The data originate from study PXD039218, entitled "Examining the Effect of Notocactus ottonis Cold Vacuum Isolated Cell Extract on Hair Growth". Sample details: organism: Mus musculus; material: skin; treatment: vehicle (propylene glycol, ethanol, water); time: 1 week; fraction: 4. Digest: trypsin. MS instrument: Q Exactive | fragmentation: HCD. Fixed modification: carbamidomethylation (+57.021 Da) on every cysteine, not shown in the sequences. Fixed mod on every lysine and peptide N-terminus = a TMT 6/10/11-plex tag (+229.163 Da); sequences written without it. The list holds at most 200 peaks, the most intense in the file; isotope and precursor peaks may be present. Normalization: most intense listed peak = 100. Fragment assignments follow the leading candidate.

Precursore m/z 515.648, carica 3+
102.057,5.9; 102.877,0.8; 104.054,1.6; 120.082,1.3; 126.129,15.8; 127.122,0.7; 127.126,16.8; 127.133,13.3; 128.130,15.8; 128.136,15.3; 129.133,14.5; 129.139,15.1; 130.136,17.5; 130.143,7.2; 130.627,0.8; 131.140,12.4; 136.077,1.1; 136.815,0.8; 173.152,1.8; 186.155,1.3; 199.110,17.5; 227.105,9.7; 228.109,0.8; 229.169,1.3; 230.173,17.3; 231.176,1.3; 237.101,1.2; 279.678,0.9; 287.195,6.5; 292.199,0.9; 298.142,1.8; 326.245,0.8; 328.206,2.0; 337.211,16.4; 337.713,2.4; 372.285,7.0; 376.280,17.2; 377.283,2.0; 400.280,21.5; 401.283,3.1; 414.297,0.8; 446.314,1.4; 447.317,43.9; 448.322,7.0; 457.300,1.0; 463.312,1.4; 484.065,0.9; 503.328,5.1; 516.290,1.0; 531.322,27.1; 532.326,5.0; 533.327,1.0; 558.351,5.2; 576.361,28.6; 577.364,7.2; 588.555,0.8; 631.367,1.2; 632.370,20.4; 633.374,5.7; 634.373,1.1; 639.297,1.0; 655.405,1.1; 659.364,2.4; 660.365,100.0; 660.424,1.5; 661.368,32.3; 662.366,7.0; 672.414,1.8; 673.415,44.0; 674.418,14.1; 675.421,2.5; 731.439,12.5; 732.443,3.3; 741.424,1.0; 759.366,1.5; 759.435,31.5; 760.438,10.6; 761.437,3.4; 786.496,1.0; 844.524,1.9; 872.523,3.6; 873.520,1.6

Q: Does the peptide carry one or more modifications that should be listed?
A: No modifications to list.

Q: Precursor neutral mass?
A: Subtract 1.00728 from the m/z and multiply the result by 3: 1543.922 Da.

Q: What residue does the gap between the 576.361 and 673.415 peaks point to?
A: Difference 97.054, in line with proline (P) (residue mass 97.053).

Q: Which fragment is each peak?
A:
immonium E 102.06
immonium M 104.05
reporter 126.13
reporter 127.12
reporter 127.13
reporter 127.13
reporter 128.13
reporter 128.14
reporter 129.13
reporter 129.14
reporter 130.14
reporter 130.14
reporter 131.14
int PE-CO 199.11
int PE 227.11
int PE 13C 228.11
cleaved tag 230.17
cleaved tag 13C 231.18
y3-H2O^2 279.68
b1 287.20
int PEA 298.14
y4-H2O^2 328.21
y4^2 337.21
y4^2 13C 337.71
a2 372.29
y1 376.28
y1 13C 377.28
b2 400.28
b2 13C 401.28
y2 447.32
y2 13C 448.32
a3 503.33
b3 531.32
b3 13C 532.33
b3 13C2 533.33
y3-H2O 558.35
y3 576.36
y3 13C 577.36
a4 632.37
a4 13C 633.37
a4 13C2 634.37
y4-H2O 655.41
b4 660.37
b4 13C 661.37
b4 13C2 662.37
y4 673.42
y4 13C 674.42
y4 13C2 675.42
a5 731.44
a5 13C 732.44
b5-H2O 741.42
b5 759.44
b5 13C 760.44
b5 13C2 761.44
y5 786.50
a6 844.52
b6 872.52
b6 13C 873.52

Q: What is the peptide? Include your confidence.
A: GLMEVLPEAK, probability 99%

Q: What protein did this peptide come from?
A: ADP-ribosylhydrolase ARH1 (Adprh, P54923, Mus musculus), residues 199 to 208.